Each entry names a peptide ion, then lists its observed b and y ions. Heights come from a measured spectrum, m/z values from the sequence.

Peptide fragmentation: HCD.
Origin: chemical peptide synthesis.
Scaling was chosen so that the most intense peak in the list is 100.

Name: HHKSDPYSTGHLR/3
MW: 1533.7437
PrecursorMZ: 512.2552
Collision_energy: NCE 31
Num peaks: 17
175.119 8 y1
275.125 29 b2
292.169 5 y5²⁺
303.143 45 b5²⁺
351.670 9 b6²⁺
425.262 6 y3
433.201 27 b7²⁺
465.743 53 y8²⁺
476.717 7 b8²⁺
482.283 26 y4
583.331 29 y5
605.279 40 b5
630.820 23 y11²⁺
670.363 100 y6
699.350 17 y12²⁺
833.426 22 y7
930.479 33 y8

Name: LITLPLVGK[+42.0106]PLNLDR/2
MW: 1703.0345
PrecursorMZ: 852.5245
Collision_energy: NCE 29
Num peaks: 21
175.119 5 y1
227.175 22 b2
290.146 2 y2
328.223 45 b3
403.230 2 y3
441.307 5 b4
517.273 2 y4
527.306 2 y9²⁺
538.360 2 b5
632.375 55 y11²⁺
651.444 2 b6
688.917 8 y12²⁺
727.410 33 y6
750.512 1 b7
897.515 7 y7
954.537 49 y8
1053.605 17 y9
1166.689 6 y10
1263.742 100 y11
1376.826 3 y12
1477.874 6 y13

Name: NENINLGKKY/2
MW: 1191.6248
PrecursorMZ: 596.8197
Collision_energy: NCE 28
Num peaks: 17
182.081 15 y1
244.093 79 b2
310.176 39 y2
358.136 35 b3
471.220 26 b4
475.277 22 y8²⁺
495.293 29 y4
506.283 15 b9²⁺
539.798 20 y9²⁺
585.263 12 b5
608.377 23 y5
698.347 20 b6
722.420 60 y6
835.504 39 y7
883.463 6 b8
949.547 100 y8
1011.558 8 b9

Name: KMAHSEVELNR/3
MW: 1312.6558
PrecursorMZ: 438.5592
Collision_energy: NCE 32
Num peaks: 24
175.119 23 y1
234.623 11 b4²⁺
278.139 6 b5²⁺
289.162 18 y2
315.682 2 y5²⁺
331.180 2 b3
342.660 14 b6²⁺
392.195 4 b7²⁺
402.246 61 y3
456.716 2 b8²⁺
468.239 17 b4
492.249 41 y8²⁺
527.767 12 y9²⁺
531.289 100 y4
555.271 3 b5
593.288 19 y10²⁺
630.357 76 y5
684.313 11 b6
759.400 28 y6
783.382 2 b7
846.432 58 y7
912.424 2 b8
983.490 6 y8
1054.528 2 y9

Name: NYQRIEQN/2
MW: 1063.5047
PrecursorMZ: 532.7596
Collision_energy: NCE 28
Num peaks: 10
133.061 67 y1
261.119 26 y2
278.114 21 b2
475.738 15 y7²⁺
562.273 19 b4
659.347 27 y5
675.357 27 b5
787.406 100 y6
804.400 92 b6
932.458 58 b7

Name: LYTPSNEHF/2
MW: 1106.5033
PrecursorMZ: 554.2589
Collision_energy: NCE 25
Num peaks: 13
166.086 2 y1
277.155 65 b2
303.145 5 y2
365.661 19 y6²⁺
378.202 34 b3
416.185 44 y7²⁺
432.188 1 y3
471.719 2 b8²⁺
546.231 2 y4
633.263 8 y5
730.315 100 y6
831.363 78 y7
994.427 8 y8

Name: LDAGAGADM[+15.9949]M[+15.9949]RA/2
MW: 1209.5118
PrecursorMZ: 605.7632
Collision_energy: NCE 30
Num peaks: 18
229.118 61 b2
300.155 17 b3
357.177 12 b4
392.160 10 y7²⁺
393.191 4 y3
427.678 20 y8²⁺
428.214 8 b5
456.189 19 y9²⁺
491.708 25 y10²⁺
540.227 16 y4
549.221 5 y11²⁺
655.254 25 y5
726.291 17 y6
783.312 100 y7
854.349 20 y8
911.371 41 y9
982.408 18 y10
1097.435 9 y11

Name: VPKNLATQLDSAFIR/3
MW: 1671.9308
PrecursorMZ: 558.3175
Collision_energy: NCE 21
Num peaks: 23
175.119 3 y1
288.203 3 y2
312.197 3 b6²⁺
362.721 6 b7²⁺
411.229 10 y7²⁺
426.751 32 b8²⁺
435.271 19 y3
475.259 10 y8²⁺
483.293 32 b9²⁺
506.309 16 y4
525.783 13 y9²⁺
540.806 42 b10²⁺
584.322 10 b11²⁺
593.341 42 y5
619.841 3 b12²⁺
623.388 16 b6
708.367 100 y6
724.435 13 b7
738.912 10 y13²⁺
787.438 29 y14²⁺
821.452 55 y7
852.494 19 b8
949.510 10 y8